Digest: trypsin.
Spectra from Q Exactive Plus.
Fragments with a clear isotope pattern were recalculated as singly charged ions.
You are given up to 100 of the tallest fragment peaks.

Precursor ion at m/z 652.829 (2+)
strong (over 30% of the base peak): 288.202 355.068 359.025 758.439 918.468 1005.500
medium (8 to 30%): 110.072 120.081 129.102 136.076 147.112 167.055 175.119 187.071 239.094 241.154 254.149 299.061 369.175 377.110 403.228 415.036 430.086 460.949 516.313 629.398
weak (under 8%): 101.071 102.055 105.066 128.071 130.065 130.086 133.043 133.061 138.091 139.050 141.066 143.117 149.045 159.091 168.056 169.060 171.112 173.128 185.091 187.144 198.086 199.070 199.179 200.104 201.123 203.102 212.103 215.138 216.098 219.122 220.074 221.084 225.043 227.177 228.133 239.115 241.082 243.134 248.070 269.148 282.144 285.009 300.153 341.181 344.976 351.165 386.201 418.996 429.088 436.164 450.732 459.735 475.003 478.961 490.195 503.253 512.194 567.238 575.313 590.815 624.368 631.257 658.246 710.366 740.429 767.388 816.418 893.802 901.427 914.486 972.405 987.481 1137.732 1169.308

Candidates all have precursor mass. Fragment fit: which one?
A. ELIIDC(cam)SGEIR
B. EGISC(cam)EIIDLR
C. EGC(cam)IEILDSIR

Option B, EGISC(cam)EIIDLR. Matched b and y ions by option: 3 for A, 12 for B and 3 for C.

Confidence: very strong
Fragment matches: {"y1+": 175.119, "y2+": 288.202, "y3+": 403.228, "y4+": 516.313, "y5+": 629.398, "y6+": 758.439, "y7+": 918.468, "y7++": 459.735, "y8+": 1005.500, "y8++": 503.253, "b2+": 187.071, "b3+": 300.153, "y3-NH3+": 386.201, "y6-H2O+": 740.429, "y7-H2O++": 450.732, "y8-H2O+": 987.481, "b2-H2O+": 169.060, "b3-H2O+": 282.144, "b4-H2O+": 369.175, "b6-H2O+": 658.246, "a1+": 102.055, "internal GI-CO": 143.117, "internal GI": 171.112, "internal IS-CO": 173.128, "internal IS": 201.123, "internal EI-CO": 215.138, "internal SC(cam)-CO": 220.074, "internal EI": 243.134, "internal SC(cam)": 248.070, "internal SC(cam)E": 377.110, "internal ISC(cam)E": 490.195, "C(cam) immonium": 133.043}